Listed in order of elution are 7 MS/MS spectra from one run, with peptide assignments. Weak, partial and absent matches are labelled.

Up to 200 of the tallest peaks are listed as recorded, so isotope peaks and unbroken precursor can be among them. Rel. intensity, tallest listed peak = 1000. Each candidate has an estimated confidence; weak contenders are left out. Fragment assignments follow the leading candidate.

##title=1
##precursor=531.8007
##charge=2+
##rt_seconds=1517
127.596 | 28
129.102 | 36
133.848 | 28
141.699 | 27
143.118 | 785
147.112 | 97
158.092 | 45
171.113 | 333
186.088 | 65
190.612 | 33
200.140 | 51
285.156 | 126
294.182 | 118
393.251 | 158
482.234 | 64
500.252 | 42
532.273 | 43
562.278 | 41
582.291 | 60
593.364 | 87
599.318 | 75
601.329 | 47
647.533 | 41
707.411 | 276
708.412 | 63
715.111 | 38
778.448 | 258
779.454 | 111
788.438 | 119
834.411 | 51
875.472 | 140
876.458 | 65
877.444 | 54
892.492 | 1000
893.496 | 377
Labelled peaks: nothing assigned
Top hit: not identified

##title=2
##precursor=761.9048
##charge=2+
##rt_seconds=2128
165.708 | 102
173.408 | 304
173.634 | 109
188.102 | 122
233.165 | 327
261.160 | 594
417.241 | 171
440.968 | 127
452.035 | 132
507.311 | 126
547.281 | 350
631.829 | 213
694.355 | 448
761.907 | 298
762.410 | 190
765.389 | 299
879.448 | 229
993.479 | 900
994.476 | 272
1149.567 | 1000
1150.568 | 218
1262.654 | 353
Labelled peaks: nothing assigned
Top hit: not identified

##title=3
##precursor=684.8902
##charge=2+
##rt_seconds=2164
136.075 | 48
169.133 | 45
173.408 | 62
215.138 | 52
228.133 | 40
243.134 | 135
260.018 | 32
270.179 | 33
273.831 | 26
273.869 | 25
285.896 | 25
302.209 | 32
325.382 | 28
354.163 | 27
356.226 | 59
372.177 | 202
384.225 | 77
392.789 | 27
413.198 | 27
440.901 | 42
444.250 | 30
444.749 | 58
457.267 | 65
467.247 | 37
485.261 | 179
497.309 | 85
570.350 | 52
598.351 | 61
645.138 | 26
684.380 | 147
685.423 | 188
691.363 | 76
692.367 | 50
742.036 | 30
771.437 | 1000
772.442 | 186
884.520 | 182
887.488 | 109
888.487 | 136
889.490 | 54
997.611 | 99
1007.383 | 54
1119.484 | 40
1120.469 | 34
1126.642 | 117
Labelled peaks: nothing assigned
Top hit: not identified

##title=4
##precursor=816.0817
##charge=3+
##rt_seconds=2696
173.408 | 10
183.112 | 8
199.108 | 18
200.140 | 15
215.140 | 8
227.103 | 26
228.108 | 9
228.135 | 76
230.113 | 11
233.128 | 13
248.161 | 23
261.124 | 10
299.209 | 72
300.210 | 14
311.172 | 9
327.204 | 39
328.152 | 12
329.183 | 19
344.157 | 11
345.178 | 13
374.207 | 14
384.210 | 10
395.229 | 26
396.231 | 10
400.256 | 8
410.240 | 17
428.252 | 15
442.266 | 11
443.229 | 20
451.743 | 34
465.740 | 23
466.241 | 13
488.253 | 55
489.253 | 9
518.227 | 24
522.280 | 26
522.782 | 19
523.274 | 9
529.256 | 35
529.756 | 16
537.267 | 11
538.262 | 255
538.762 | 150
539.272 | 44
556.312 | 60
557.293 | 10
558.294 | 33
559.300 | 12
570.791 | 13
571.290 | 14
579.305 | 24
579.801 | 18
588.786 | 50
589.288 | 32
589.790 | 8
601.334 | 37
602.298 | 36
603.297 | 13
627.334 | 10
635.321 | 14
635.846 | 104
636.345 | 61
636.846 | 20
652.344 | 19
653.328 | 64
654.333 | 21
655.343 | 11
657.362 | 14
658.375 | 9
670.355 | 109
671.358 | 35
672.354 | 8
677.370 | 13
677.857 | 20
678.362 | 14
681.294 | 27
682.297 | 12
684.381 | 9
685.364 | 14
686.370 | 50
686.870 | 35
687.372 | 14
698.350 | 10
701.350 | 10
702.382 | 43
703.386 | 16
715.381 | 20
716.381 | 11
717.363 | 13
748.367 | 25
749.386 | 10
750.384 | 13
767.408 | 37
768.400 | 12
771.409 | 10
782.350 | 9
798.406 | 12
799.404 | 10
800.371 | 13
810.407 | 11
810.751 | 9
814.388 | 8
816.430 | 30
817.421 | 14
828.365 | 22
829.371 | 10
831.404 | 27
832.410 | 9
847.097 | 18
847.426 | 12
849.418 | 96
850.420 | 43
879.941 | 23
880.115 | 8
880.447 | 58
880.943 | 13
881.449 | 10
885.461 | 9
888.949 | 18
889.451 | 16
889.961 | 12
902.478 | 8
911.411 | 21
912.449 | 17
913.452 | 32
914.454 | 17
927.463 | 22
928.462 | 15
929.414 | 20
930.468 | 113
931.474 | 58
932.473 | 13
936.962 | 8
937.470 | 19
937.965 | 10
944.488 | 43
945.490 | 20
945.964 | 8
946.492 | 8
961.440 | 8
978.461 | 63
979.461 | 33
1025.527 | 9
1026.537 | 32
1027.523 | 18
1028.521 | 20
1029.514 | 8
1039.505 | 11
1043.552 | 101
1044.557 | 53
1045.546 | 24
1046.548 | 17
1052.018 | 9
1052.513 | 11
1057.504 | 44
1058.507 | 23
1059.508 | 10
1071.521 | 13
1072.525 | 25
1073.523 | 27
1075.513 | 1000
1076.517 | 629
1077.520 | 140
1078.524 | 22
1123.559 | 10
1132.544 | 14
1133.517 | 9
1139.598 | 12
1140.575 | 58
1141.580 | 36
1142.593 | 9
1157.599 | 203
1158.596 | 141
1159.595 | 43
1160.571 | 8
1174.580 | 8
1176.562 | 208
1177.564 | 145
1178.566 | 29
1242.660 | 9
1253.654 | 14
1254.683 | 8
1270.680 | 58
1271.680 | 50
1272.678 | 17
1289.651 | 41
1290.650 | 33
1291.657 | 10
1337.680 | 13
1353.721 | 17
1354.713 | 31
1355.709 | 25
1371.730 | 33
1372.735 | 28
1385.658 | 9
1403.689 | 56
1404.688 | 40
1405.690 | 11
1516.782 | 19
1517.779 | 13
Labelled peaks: nothing assigned
Top hit: no confident match
Some peaks fit a peptide that may have been co-isolated: LGGVTQNPYLNLTPETWYFTK, charge 3, m/z 814.75; its peaks: 228.135 is b(3), 248.161 is y(2), 327.204 is b(4), 395.229 is y(3), 428.252 is b(5), 556.312 is b(6), 558.294 is y(4), 670.355 is b(7), 767.408 is b(8), 930.468 is b(9), 1043.552 is b(10), 1071.521 is y(8), 1157.599 is b(11), 1270.680 is b(12), 1371.730 is b(13)

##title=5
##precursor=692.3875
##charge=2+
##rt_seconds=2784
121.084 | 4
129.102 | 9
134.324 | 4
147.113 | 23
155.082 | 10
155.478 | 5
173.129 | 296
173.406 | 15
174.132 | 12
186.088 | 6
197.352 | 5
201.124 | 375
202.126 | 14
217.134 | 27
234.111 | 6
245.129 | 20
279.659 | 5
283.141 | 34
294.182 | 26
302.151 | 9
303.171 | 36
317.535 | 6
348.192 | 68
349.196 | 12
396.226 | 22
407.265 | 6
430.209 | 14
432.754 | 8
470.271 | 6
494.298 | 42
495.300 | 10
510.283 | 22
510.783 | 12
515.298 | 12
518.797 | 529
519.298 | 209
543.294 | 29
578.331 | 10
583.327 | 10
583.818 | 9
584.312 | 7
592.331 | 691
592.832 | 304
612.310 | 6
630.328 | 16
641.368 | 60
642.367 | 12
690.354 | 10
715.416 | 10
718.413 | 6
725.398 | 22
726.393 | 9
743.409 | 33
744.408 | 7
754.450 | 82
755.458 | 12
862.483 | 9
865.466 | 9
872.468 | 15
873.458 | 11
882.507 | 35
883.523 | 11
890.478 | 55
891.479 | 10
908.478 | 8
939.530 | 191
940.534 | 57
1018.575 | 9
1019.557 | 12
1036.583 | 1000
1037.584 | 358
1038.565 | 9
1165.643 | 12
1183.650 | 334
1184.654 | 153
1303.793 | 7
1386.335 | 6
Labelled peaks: nothing assigned
Top hit: no confident match

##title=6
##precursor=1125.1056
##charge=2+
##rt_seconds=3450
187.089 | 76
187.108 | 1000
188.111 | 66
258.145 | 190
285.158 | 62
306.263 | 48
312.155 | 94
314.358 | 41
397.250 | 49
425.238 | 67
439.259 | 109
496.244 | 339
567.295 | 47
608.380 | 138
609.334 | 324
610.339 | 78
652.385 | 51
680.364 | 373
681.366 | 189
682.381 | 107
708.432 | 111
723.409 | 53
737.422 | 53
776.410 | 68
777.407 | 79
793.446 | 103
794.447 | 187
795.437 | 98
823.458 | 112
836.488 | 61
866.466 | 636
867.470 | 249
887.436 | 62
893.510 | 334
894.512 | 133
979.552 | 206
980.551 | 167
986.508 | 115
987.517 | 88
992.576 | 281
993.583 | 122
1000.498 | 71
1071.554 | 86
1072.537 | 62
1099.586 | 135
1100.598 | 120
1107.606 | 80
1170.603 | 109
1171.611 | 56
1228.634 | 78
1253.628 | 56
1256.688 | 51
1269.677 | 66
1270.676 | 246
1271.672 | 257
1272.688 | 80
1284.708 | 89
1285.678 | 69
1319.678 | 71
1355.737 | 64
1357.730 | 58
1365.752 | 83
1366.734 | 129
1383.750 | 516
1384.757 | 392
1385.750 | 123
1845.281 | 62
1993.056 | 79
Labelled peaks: nothing assigned
Top hit: none found

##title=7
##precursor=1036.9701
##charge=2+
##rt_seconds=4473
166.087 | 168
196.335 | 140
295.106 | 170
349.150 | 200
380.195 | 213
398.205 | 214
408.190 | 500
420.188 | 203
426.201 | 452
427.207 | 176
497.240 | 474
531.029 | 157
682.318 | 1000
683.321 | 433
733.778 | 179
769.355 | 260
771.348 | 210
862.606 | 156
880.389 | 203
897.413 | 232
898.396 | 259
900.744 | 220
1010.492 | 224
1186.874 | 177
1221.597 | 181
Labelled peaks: nothing assigned
Top hit: not identified

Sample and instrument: The biological source of the sample is Ferrimicrobium acidiphilum DSM 19497. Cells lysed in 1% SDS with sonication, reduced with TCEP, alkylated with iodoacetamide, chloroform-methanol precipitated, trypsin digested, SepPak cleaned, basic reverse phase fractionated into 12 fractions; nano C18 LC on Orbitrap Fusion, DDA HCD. Conditions of this sample: strain: DSM 19497; material: cells. Digestion of the proteins employed trypsin. MS instrument: Orbitrap Fusion | fragmentation: HCD.